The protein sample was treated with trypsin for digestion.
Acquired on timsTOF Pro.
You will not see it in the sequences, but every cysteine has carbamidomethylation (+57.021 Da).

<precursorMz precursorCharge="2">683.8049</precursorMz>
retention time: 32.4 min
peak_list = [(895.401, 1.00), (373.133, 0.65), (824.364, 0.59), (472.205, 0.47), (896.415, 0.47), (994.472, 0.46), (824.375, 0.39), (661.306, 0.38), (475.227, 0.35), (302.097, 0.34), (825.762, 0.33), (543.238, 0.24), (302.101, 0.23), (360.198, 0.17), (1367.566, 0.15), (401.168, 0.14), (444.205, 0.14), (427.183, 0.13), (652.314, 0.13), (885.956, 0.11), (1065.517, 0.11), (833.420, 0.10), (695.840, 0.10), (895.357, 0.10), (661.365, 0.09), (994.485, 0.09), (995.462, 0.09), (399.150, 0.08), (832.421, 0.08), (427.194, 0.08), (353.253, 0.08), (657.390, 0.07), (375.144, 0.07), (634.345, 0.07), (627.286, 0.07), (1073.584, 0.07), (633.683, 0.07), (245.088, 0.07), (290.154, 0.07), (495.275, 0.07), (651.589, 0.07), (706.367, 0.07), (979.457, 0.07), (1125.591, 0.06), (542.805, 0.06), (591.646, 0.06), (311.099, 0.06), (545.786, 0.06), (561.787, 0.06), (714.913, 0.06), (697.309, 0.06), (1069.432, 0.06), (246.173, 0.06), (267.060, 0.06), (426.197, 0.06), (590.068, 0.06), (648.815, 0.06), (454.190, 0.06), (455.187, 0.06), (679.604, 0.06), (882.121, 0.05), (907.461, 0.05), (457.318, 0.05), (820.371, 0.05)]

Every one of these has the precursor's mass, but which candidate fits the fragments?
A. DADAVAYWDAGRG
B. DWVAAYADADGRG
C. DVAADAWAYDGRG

A = DADAVAYWDAGRG. In terms of matched b and y ions, the counts are 11 for A, 4 for B and 4 for C.

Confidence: 99%
Identified fragments: 302.097 [b3]; 360.198 [y4]; 373.133 [b4]; 444.205 [a5]; 454.190 [b5-H2O]; 472.205 [b5]; 475.227 [y5]; 543.238 [b6]; 661.306 [y6]; 824.364 [y7]; 895.401 [y8]; 994.472 [y9]; 1065.517 [y10]